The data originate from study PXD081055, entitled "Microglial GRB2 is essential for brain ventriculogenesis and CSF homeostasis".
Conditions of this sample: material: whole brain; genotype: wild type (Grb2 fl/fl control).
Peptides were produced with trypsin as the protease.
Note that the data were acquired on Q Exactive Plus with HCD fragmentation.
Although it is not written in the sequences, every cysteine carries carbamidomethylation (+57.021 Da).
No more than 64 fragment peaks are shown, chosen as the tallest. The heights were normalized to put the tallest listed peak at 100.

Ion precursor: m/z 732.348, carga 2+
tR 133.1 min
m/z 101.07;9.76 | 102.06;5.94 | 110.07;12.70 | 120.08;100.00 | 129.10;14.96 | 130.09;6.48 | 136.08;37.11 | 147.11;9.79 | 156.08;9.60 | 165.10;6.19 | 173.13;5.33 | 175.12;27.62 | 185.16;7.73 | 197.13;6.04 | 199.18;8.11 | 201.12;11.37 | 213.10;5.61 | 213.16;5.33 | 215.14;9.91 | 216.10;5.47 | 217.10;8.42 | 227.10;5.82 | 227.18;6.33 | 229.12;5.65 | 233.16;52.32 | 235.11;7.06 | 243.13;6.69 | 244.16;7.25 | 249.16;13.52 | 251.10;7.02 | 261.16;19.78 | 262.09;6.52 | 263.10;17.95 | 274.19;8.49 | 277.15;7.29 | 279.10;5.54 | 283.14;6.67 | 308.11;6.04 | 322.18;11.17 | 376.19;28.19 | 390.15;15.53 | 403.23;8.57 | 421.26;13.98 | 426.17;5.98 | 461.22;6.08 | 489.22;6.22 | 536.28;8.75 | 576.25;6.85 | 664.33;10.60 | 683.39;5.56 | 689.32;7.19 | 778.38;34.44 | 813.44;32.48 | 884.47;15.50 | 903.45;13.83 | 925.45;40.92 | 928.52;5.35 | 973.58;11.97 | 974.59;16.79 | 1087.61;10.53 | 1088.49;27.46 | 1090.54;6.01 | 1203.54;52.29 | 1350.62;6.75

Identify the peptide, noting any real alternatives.
#1 LFDYFNQDVFR - 99%

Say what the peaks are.
imm Q 101.07, imm F 120.08, imm Y 136.08, y1 175.12, a2 233.16, internal FD-CO 235.11, internal DY-CO 251.10, b2 261.16, internal FD 263.10, internal DY 279.10, y2 322.18, b3 376.19, y3 421.26, y4 536.28, y5 664.33, y6 778.38, y7 925.45, y9 1203.54, y10 1350.62